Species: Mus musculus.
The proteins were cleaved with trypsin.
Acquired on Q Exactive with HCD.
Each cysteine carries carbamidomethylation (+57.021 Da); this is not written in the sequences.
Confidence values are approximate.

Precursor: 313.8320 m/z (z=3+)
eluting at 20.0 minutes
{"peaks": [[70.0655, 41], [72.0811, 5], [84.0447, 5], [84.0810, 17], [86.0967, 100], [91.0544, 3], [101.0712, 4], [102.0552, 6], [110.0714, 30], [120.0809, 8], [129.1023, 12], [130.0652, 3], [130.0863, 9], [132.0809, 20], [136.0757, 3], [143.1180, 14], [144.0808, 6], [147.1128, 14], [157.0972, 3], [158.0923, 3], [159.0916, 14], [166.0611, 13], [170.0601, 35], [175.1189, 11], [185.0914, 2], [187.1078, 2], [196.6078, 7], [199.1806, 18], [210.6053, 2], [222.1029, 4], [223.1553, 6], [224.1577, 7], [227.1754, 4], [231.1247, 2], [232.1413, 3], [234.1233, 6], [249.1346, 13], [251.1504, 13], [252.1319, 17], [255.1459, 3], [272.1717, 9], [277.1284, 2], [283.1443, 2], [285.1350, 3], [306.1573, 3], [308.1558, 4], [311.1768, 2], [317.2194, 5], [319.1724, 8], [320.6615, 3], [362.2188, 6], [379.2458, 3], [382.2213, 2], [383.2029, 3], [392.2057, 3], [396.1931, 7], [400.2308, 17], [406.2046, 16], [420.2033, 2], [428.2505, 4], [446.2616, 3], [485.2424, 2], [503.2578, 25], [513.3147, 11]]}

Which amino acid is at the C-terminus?
Arginine, R.

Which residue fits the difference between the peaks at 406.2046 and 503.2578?
The residue matching the gap of 97.0532 is proline (P), residue mass 97.0528.

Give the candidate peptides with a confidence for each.
WIHPSSGR
Match confidence: 0.99

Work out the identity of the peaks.
- 70.0655: immonium P
- 86.0967: immonium L/I
- 110.0714: immonium H
- 157.0972: internal-PS-CO
- 158.0923: y1-NH3
- 159.0916: immonium W
- 175.1189: y1
- 185.0914: internal-PS
- 223.1553: internal-IH-CO
- 232.1413: y2
- 251.1504: internal-IH
- 252.1319: y5++
- 308.1558: prec-NH3+++
- 319.1724: y3
- 320.6615: y6++
- 406.2046: y4
- 485.2424: y5-H2O
- 503.2578: y5

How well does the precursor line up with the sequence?
By calculation the m/z is 313.8314, which means an error of +2.0 ppm.